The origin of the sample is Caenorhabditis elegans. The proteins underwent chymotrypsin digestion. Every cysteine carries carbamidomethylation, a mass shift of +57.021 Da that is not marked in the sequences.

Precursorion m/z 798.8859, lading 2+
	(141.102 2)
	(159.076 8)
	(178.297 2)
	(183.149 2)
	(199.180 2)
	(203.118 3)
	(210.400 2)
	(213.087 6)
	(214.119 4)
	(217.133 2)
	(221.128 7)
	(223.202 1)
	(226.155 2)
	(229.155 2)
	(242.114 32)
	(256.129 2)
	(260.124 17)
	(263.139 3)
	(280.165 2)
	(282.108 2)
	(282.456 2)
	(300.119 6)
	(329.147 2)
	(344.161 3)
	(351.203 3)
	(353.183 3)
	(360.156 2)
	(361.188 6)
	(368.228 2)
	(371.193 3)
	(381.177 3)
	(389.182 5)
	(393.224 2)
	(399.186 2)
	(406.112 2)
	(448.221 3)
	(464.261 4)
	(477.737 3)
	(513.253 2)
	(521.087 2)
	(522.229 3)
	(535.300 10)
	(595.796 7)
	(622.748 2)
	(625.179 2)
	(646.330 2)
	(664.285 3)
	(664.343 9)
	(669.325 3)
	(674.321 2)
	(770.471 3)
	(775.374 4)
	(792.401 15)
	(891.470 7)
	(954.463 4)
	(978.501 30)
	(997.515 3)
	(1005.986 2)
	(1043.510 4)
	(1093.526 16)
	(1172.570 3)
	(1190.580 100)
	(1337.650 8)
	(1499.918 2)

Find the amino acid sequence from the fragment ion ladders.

Neutral mass 1595.757 Da (precursor m/z 798.8859, 2+).

y ladder from the C-terminus, baseline water + proton = 19.018:
y(n) 393.224: +374.206 = a gap that this step does not resolve
y(n) 464.261: +71.037 = A
y(n) 535.300: +71.039 = A
y(n) 664.343: +129.043 = E
y(n) 792.401: +128.058 = Q
y(n) 891.470: +99.069 = V
y(n) 978.501: +87.031 = S
y(n) 1093.526: +115.025 = D
y(n) 1190.580: +97.054 = P
y(n) 1337.650: +147.070 = F
Mass difference, last y ion to MH+: 259.11 = perhaps C(+57.02) + V, or M + Q (order unknown)

The b-ion series, read from the N-terminus, with a start of 1.007 (one proton):
b2 159.076: +158.069 = perhaps A + S, or G + T (order unknown)
b3 260.124: +101.048 = T

So far the sequence reads [158.069]TFPDSVQEAA[374.206], with masses in place of the unread parts.

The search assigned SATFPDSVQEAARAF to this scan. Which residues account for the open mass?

158.069 = SA (calculated 158.069)
374.206 = RAF (calculated 374.207)
Calculated mass 1595.758 Da; observed 1595.757 Da.

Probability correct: 99%
Interpreted peaks:
393.224,y3+
464.261,y4+
535.300,y5+
664.343,y6+
792.401,y7+
891.470,y8+
978.501,y9+
1093.526,y10+
1190.580,y11+
595.796,y11++
1337.650,y12+
669.325,y12++
159.076,b2+
260.124,b3+
646.330,y6-H2O+
775.374,y7-NH3+
1172.570,y11-H2O+
242.114,b3-H2O+
389.182,b4-H2O+
213.087,internal PD
282.108,internal PDS-H2O
300.119,internal PDS
329.147,internal QEA
360.156,internal FPD
399.186,internal PDSV